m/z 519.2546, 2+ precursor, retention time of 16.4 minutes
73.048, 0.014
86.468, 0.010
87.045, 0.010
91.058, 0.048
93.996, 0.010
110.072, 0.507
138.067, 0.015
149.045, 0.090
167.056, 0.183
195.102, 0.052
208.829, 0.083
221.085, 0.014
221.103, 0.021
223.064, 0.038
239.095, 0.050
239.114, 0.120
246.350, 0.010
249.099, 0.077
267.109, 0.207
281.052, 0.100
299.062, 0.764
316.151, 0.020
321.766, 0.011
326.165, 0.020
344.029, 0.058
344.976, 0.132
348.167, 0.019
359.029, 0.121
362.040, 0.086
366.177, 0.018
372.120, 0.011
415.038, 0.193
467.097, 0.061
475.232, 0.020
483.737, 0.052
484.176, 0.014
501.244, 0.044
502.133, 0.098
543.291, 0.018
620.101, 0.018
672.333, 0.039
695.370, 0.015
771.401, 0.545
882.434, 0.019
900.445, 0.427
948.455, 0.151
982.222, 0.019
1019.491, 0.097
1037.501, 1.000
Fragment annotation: y3 316.15, y5 543.29, y6 672.33, y7 771.40, y8 900.45, b2 267.11, b3 366.18, b5(2+) 326.17, b8 948.46, y8-H2O 882.43, b2-H2O 249.10, b3-H2O 348.17, a2 239.11, precursor 1037.50, H immonium 110.07
Peptide: HEVERAPEA, 99%
Chemical formula: C43H68N14O16; Error: +0.8 ppm; Intensity explained: 55%; Backbone bonds with an ion: 7 of 8; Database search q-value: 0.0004; Protein's organism: Homo sapiens; Order not shown by the fragments: P7-E8

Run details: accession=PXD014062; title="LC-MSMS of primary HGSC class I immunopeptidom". In terms of species, the sample is from Homo sapiens. Recorded for this sample: material: ovarian tumor tissue; clinical group: high-grade serous ovarian carcinoma; extract: MHC class I immunoprecipitated peptides (W6/32). Enzyme: none (no digestion step). Data were collected on Q Exactive HF.